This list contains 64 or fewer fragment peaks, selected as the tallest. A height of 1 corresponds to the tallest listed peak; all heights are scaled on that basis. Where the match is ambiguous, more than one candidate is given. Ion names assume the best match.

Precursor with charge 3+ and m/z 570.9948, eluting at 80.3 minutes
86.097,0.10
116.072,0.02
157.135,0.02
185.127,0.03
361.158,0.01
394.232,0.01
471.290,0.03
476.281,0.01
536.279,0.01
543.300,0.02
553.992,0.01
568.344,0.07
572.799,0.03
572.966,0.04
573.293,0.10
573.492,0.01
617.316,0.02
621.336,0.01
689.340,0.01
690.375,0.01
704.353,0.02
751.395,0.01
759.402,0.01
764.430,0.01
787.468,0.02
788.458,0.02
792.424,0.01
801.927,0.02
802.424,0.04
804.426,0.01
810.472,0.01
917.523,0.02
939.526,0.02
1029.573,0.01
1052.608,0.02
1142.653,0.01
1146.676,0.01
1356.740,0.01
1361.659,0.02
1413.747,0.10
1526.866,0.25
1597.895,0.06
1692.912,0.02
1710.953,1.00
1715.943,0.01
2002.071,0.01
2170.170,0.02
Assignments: imm L/I 86.097; a2 157.135; b2 185.127; y6 689.340; y7 802.424; y9 1029.573; y10 1142.653; y12 1356.740; y13 1413.747; y14 1526.866; y15 1597.895
Proposed sequence: IAIGDVIARIPQETSK 99%
Mods: none
Chemical formula: C75H131N21O24
Matched intensity: 28%
Bond coverage: 8 of 15
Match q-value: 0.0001
From protein: DNA-directed RNA polymerase subunit beta' (rpoC, Q3K5Y2)
Organism: Pseudomonas fluorescens

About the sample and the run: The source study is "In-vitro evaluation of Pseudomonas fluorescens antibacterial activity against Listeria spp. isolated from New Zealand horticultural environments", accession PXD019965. The analysed material came from Pseudomonas fluorescens. Sample details: material: cells; medium: BHI broth; time: 24 h growth; extract: whole-cell lysate, tryptic digest. The digest was prepared with trypsin. Instrument = TripleTOF 6600.